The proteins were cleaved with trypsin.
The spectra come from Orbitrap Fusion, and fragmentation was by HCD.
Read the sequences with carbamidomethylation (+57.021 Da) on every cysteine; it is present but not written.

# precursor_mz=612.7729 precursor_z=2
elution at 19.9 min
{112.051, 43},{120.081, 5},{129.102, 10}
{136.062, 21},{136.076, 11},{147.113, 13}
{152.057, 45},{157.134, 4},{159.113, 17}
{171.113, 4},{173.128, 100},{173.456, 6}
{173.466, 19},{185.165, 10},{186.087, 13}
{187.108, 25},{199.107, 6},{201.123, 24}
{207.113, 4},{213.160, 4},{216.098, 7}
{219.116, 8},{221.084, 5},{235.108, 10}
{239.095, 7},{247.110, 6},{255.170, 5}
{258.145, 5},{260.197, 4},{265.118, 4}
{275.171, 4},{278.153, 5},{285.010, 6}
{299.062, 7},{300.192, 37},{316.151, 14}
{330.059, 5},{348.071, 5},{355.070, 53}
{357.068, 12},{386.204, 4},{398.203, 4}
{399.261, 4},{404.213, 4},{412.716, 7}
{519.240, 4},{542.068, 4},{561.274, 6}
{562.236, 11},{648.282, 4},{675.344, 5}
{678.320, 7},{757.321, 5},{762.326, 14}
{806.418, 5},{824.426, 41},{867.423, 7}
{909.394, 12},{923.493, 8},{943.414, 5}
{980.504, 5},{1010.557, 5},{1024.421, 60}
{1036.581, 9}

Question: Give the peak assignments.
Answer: 147.113 y1 +K, 275.171 y2 +Q, 404.213 y3 +E, 519.240 y4 +D, 648.282 y5 +E, 762.326 y6 +N, 909.394 y7 +F, 1024.421 y8 +D, 201.123 b2 +SI, 316.151 b3 +D, 129.102 y1-H2O, 258.145 y2-NH3, 386.204 y3-H2O, 173.128 a2, 120.081 Imm-F

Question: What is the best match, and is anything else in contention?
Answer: SIDFNEDEQK
How sure: 99%
Also possible: -